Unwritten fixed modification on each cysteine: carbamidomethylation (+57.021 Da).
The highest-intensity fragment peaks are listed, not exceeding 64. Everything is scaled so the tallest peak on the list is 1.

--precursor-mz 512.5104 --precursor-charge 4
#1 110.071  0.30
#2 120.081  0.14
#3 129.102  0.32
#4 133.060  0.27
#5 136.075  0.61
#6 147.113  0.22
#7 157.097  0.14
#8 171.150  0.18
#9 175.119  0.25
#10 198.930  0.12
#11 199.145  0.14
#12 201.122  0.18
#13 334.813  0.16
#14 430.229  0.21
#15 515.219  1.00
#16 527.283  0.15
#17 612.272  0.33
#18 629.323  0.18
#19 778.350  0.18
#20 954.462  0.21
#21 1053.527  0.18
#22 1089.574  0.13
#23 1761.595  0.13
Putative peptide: DRQDPPSVVVTSHQAPGEK, fairly high
PTMs: none; Monoisotopic mass: 2046.0130 Da; Intensity explained: 63%; Bonds covered: 7 of 18; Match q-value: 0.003; Protein match: Zinc-alpha-2-glycoprotein (AZGP1, P25311); Neutral mass: 2046.012 Da; Termini: one end was not made by the enzyme
Matched peaks: 110.071: Imm-H; 129.102: y1-H2O; 147.113: y1; 171.150: int. VV-CO; 199.145: int. VV; 201.122: int. VT; 430.229: y4; 515.219: b4; 612.272: b5; 629.323: y6; 778.350: b7-H2O; 954.462: y9; 1053.527: y10

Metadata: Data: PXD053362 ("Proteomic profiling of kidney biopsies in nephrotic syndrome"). The sample derives from Homo sapiens. Proteolysis: trypsin. For these measurements the instrument was Orbitrap Exploris 480 and fragmentation was done by HCD.